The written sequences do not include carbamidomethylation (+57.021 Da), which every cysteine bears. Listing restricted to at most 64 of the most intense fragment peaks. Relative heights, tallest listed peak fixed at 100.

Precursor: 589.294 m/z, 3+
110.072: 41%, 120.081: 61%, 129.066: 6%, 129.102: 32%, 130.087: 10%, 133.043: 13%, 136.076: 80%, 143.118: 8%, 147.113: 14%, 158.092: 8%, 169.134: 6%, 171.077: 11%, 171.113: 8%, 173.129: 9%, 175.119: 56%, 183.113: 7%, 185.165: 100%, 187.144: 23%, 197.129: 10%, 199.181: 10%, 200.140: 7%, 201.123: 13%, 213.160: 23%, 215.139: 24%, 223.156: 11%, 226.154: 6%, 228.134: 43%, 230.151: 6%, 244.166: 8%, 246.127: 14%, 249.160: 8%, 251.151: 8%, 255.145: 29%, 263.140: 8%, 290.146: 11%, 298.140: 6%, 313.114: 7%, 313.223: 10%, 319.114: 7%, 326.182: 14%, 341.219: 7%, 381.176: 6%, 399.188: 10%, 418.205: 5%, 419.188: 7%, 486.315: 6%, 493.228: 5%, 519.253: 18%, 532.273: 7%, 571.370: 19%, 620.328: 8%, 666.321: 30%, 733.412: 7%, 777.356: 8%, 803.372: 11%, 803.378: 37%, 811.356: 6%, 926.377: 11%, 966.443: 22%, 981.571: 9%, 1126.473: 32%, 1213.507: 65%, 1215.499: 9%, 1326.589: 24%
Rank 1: VLGGLLSCYHFTQDR, probability 0.99
Mods: only the fixed ones
Share of listed intensity explained: 64%
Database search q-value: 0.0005
Protein match: alpha-1,2-Mannosidase (LOC118263656, A0A9R0E6P9)
Position in protein: 258-272
Residues the ladder does not order: V1-L2, G3-L5
Explained peaks:
185.17 a2
136.08 immonium Y
1213.51 y9
120.08 immonium F
175.12 y1
228.13 LGG internal
110.07 immonium H
803.38 y6
1126.47 y8
666.32 y5
1326.59 y10
213.16 b2
966.44 y7
519.25 y4
133.04 immonium C(cam)
201.12 LS internal
290.15 y2
173.13 LS-CO internal
777.36 y13(2+)
143.12 LG-CO internal
171.11 LG internal
158.09 y1-NH3
341.22 LGGL internal
183.11 LS-H2O internal
418.21 y3

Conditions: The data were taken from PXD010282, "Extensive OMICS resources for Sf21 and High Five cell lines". Organisms in this study: Spodoptera frugiperda and Trichoplusia ni. Experimental condition: strain: Sf21; material: cells; extract: tryptic peptides, high pH reversed-phase prefractionated; method: MaxQuant Andromeda peak list, HCD FTMS. The digesting enzyme was trypsin. Fragments with a clear isotope pattern were recalculated as singly charged ions.